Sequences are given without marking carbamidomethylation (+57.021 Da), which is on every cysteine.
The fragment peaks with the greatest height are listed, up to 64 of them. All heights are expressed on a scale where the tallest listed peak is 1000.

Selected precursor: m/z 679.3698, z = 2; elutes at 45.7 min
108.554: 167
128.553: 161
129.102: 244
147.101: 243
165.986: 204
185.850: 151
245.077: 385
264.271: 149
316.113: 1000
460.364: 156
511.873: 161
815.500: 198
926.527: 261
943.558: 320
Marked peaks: 129.102 -> y1-H2O+, 245.077 -> b2+, 316.113 -> b3+, 815.500 -> y7+, 926.527 -> y8-NH3+, 943.558 -> y8+
Peptide call: DEAVQALNELKK [90%]
Monoisotopic mass: 1356.7249 Da
Matched intensity: 63%
Neutral mass: 1356.725 Da
Stretches of unproven order: D1-E2, A6-K12

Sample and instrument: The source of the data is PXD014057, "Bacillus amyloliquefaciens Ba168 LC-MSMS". The specimen is from Bacillus amyloliquefaciens. Sample details: strain: Ba168 (CGMCC 6462); material: culture supernatant proteins; medium: inorganic nitrogen medium (glucose, ammonium sulfate); time: 72 h; extract: ammonium sulfate precipitate, tryptic digest. Digested with trypsin. Spectra from Q Exactive.